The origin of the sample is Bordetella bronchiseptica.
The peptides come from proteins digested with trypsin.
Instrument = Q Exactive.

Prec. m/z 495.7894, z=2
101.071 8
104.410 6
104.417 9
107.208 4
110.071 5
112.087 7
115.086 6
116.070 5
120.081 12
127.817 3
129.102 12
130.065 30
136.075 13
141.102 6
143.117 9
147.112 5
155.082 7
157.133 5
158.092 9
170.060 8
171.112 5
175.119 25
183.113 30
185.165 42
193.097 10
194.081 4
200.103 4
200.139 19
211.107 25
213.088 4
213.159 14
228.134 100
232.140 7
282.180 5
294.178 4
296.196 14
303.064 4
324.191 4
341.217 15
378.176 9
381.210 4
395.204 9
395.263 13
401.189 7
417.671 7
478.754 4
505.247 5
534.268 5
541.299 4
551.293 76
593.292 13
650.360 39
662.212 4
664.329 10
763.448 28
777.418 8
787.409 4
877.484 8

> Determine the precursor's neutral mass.
Multiplying (m/z − 1.00728) by 2 gives a neutral mass of 989.564 Da.

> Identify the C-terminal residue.
The residue is arginine (R).

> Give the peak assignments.
- 175.119: y1
- 395.204: y3
- 551.293: y5
- 650.360: y6
- 763.448: y7
- 877.484: y8
- 228.134: b2
- 341.217: b3
- 158.092: y1-NH3
- 378.176: y3-NH3
- 534.268: y5-NH3
- 211.107: b2-NH3
- 324.191: b3-NH3
- 200.139: a2
- 185.165: internal-LV-CO
- 213.159: internal-LV
- 112.087: immonium R-NH3
- 136.075: immonium Y

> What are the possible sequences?
LNLVGVGYR
Estimated confidence: near certain, 99%

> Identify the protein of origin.
Large ribosomal subunit protein uL6 (rplF, Q7WRA8), residues 87 to 95.